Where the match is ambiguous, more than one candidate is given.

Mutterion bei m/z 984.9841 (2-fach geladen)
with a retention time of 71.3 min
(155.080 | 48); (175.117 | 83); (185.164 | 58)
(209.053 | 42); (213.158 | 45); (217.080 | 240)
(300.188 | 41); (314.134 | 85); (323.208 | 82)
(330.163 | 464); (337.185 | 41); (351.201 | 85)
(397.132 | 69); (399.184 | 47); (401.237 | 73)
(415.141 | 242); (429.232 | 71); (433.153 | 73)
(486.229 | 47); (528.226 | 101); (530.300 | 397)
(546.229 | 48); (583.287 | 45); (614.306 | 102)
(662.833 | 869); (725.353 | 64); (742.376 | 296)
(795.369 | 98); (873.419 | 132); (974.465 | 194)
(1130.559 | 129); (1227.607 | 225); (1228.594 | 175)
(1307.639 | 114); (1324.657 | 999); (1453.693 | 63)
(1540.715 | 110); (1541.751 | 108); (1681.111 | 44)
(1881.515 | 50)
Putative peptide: TDLVSEPPGVTMPDQLNR [confident, 99%]
PTMs: none
Theoretical neutral mass: 1967.9622 Da
Precursor error: -4.4 ppm
Matched intensity: 59%
Backbone bonds with an ion: 12 of 17
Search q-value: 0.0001
Protein match: Phosphopentomutase (NITMOv2_2483, A0A0K2GD63)
Location: 209-226
Order not fixed by the main ion series: T1-D2, G9-V10, P13-D14, Q15-N17
Fragment ions:
(155.080 | 48) [int PG]; (175.117 | 83) [y1]; (185.164 | 58) [int LV-28]
(209.053 | 42) [?]; (213.158 | 45) [int LV]; (217.080 | 240) [b2]
(300.188 | 41) [int LVS]; (314.134 | 85) [int SEP]; (323.208 | 82) [?]
(330.163 | 464) [b3]; (337.185 | 41) [?]; (351.201 | 85) [int PPGV]
(397.132 | 69) [?]; (399.184 | 47) [?]; (401.237 | 73) [a4]
(415.141 | 242) [?]; (429.232 | 71) [b4]; (433.153 | 73) [?]
(486.229 | 47) [?]; (528.226 | 101) [?]; (530.300 | 397) [y4]
(546.229 | 48) [?]; (583.287 | 45) [int PPGVTM]; (614.306 | 102) [y11^2]
(662.833 | 869) [y12^2]; (725.353 | 64) [y6-17]; (742.376 | 296) [y6]
(795.369 | 98) [?]; (873.419 | 132) [y7]; (974.465 | 194) [y8]
(1130.559 | 129) [y10]; (1227.607 | 225) [?]; (1228.594 | 175) [?]
(1307.639 | 114) [y12-17]; (1324.657 | 999) [?]; (1453.693 | 63) [y13]
(1540.715 | 110) [?]; (1541.751 | 108) [?]; (1681.111 | 44) [?]
(1881.515 | 50) [?]

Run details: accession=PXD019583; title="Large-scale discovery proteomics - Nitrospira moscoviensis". The specimen is from Nitrospira moscoviensis. The sample: run type: fraction series; strain: M-1; genome: NZ_CP011801.1; material: cells; medium: NOB mineral salts medium with nitrite; setting: membrane bioreactor, steady state; extract: soluble protein fraction, high pH reversed-phase fractionated; fraction: high pH fraction 4. Protease used: trypsin. MS/MS acquired on Q Exactive.